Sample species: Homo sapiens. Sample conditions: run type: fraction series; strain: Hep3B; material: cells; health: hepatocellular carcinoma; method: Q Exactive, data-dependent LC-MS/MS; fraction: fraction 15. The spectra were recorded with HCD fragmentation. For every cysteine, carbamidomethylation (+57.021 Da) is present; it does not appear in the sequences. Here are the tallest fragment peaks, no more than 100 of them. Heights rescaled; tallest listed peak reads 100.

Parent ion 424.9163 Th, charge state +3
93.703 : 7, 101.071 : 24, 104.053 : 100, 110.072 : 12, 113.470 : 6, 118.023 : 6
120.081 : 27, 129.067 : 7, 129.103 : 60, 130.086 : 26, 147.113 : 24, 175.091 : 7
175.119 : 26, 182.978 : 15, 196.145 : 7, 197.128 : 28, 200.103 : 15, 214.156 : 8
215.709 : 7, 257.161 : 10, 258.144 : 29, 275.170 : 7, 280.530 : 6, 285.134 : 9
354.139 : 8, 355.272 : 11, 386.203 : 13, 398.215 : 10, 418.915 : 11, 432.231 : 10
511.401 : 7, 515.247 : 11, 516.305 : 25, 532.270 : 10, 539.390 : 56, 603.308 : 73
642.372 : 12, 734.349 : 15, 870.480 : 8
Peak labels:
- 147.113: y(1)
- 275.170: y(2)
- 532.270: y(4)
- 603.308: y(5)
- 734.349: y(6)
- 355.272: b(3)
- 539.390: b(5)
- 129.103: y(1)-H2O
- 130.086: y(1)-NH3
- 257.161: y(2)-H2O
- 258.144: y(2)-NH3
- 386.203: y(3)-H2O
- 515.247: y(4)-NH3
- 418.915: precursor-H2O³⁺
- 200.103: int. AQ
- 101.071: immonium Q
- 104.053: immonium M
Candidates: {"KLLALMAQEQK": "near certain"}
Modified residues: none; Cleavages seen: 6 of 10; Organism: Homo sapiens; Neutral mass: 1271.727 Da; Residues whose order the peaks leave open: K1-L3, A4-L5, Q8-E9